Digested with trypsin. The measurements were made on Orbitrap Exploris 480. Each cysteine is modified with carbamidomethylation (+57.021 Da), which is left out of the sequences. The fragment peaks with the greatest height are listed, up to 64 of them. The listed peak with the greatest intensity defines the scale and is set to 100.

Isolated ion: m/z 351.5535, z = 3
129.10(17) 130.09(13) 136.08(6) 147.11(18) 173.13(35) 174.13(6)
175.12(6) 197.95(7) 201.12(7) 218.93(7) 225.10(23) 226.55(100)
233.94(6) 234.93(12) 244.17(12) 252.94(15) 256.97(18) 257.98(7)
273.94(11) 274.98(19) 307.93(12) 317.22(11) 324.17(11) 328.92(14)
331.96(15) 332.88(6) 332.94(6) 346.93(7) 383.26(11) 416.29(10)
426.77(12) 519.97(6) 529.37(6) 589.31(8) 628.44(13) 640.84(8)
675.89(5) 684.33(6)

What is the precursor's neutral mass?
1051.639 Da, where the mass equals 3 times (m/z − 1.00728).

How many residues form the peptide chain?
10 amino acid residues.

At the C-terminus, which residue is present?
Lysine [K].

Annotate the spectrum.
| m/z | ion |
|---|---|
| 147.11 | y1 +K |
| 317.22 | y3 +GL |
| 416.29 | y4 +V |
| 529.37 | y5 +I |
| 628.44 | y6 +V |
| 383.26 | y7^2 +H |
| 426.77 | y8^2 +S |
| 201.12 | b2 +TV |
| 129.10 | y1-18 |
| 130.09 | y1-17 |
| 173.13 | a2 |
| 324.17 | internal VSH |
| 174.13 | a2 13C |

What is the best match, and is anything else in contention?
TVSHVIVGLK (confidence 99%)

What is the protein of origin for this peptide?
RuvB-like helicase (DAEQUDRAFT_770263, A0A165KZC2, Daedalea quercina), residues 167 to 176; number of other genes with the same peptide: 1.

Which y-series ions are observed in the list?
y1, y3, y4, y5, y6, y7 and y8.